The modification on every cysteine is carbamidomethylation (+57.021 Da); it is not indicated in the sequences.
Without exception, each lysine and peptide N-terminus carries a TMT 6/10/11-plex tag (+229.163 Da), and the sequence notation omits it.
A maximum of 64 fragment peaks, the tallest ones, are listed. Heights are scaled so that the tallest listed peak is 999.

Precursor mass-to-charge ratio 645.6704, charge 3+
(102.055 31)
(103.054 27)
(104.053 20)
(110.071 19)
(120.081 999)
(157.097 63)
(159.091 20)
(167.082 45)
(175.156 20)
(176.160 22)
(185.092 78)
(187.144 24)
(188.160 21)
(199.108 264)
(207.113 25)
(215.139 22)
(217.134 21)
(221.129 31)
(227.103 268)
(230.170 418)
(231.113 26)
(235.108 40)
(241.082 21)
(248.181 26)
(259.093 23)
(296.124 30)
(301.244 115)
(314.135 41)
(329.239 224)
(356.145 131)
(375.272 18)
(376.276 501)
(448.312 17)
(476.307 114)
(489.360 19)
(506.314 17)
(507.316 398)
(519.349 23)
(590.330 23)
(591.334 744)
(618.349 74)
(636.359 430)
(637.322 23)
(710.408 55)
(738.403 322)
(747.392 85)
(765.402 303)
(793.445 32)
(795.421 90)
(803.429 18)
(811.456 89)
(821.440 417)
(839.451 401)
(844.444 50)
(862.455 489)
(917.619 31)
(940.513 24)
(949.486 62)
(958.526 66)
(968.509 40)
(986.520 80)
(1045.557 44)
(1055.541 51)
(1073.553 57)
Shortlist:
1. VFDFTFSPEEMK | confident, 99%
Error: -0.4 ppm; Share of listed intensity explained: 93%; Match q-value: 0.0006
Labelled peaks:
m/z 102.06: immonium E
m/z 104.05: immonium M
m/z 120.08: immonium F
m/z 157.10: int SP-CO
m/z 167.08: int SP-H2O
m/z 185.09: int SP
m/z 199.11: int PE-CO
m/z 207.11: int FS-CO
m/z 227.10: int PE
m/z 230.17: intact tag
m/z 235.11: int FS
m/z 241.08: int EE-H2O
m/z 259.09: int EE
m/z 296.12: int SPE-H2O
m/z 301.24: a1
m/z 314.14: int SPE
m/z 329.24: b1
m/z 356.15: int PEE
m/z 376.28: y1
m/z 448.31: a2
m/z 476.31: b2
m/z 507.32: y2
m/z 591.33: b3
m/z 618.35: y3-H2O
m/z 636.36: y3
m/z 710.41: a4
m/z 738.40: b4
m/z 747.39: y4-H2O
m/z 765.40: y4
m/z 811.46: a5
m/z 821.44: b5-H2O
m/z 839.45: b5
m/z 844.44: y5-H2O
m/z 862.46: y5
m/z 949.49: y6
m/z 958.53: a6
m/z 968.51: b6-H2O
m/z 986.52: b6
m/z 1045.56: a7
m/z 1055.54: b7-H2O
m/z 1073.55: b7

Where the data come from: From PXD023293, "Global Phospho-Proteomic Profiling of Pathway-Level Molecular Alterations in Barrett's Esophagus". This one is from Homo sapiens. Digestion protease: trypsin. Data were collected on Q Exactive HF-X. Note that fragments of known charge are reported as if singly charged.